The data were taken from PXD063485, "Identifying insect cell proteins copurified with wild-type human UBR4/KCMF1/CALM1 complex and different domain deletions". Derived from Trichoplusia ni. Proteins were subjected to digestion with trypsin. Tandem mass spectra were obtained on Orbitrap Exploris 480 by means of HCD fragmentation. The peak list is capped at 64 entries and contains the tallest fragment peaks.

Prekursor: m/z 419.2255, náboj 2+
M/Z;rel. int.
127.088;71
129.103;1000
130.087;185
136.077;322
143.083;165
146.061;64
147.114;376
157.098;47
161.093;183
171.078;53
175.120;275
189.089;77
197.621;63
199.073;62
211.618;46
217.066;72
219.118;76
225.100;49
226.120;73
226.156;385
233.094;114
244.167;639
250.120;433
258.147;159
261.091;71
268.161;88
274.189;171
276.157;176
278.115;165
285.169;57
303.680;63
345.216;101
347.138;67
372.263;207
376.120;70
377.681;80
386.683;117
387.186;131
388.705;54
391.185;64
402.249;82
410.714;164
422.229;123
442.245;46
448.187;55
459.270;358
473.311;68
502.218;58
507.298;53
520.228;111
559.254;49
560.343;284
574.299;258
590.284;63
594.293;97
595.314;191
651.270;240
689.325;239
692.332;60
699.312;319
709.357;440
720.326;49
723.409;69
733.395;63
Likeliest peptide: KNYSTPK
Est. probability: 80%
Alternatives: NYSTPKK, 15%
Explained peaks, taking the likeliest candidate:
- 129.103: y1-H2O
- 130.087: y1-NH3
- 136.077: imm. Y
- 147.114: y1
- 226.120: b2-NH3
- 226.156: y2-H2O
- 244.167: y2
- 345.216: y3
- 410.714: parent-NH3++
- 594.293: b5
- 595.314: y5
- 692.332: y6-NH3
- 709.357: y6